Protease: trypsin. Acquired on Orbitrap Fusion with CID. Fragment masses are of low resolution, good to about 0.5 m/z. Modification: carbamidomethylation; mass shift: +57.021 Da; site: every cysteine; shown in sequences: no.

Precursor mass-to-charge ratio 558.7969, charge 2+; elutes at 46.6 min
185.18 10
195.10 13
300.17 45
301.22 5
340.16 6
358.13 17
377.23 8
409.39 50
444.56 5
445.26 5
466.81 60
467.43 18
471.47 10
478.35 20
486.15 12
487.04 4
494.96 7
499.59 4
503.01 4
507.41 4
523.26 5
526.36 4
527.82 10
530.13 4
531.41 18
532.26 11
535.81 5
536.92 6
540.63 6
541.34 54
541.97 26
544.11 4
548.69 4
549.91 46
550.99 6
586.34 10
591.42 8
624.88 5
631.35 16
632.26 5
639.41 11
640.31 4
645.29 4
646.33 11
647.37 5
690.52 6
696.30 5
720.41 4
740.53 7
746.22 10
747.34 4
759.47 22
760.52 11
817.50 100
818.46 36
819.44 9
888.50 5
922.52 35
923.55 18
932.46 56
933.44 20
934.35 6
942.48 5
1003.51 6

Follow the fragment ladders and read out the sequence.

The precursor sits at m/z 558.7969 with charge 2+, so the neutral mass is 1115.579 Da.

y ions read from the C-terminal end; the starting point is water plus a proton (19.018):
y? 377.23: +358.21 = unidentified residues
y? 478.35: +101.12 = T
y? 591.42: +113.07 = L/I
y? 720.41: +128.99 = E
y? 817.50: +97.09 = P
y? 932.46: +114.96 = D
y? 1003.51: +71.05 = A
Whole peptide (MH+) minus the last y ion: 113.08 = L/I

From the N-terminus, the b series, with one proton (1.007) as its origin:
b2 185.18: +184.17 = possibly A + L/I, or P + S (order not shown)
b3 300.17: +114.99 = D
b5 526.36: +226.19 = possibly E + P, or L/I + L/I (order not shown)
b6 639.41: +113.05 = L/I
b7 740.53: +101.12 = T
b9 942.48: +201.95 = possibly A + M, or D + S, or T + T (order not shown)
End of the b ladder to MH+ - H2O: 156.10 = R

Result: LADPELT[gap 201.95]R, incomplete where a mass is shown. Each L may be isoleucine.

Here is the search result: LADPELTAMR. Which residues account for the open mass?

- AM: calculated 202.078, observed 201.95
The peptide's calculated mass is 1115.564 Da.

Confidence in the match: 0.99
What each peak is: {"817.50": "y7", "466.81": "y8^2+", "932.46": "y8", "409.39": "y7^2+", "549.91": "parent-H2O^2+", "300.17": "b3", "818.46": "y7 M+1", "478.35": "y4", "933.44": "y8 M+1", "639.41": "b6", "185.18": "b2", "377.23": "y3", "591.42": "y5", "740.53": "b7", "1003.51": "y9", "942.48": "b9", "526.36": "b5", "640.31": "b6 M+1", "720.41": "y6"}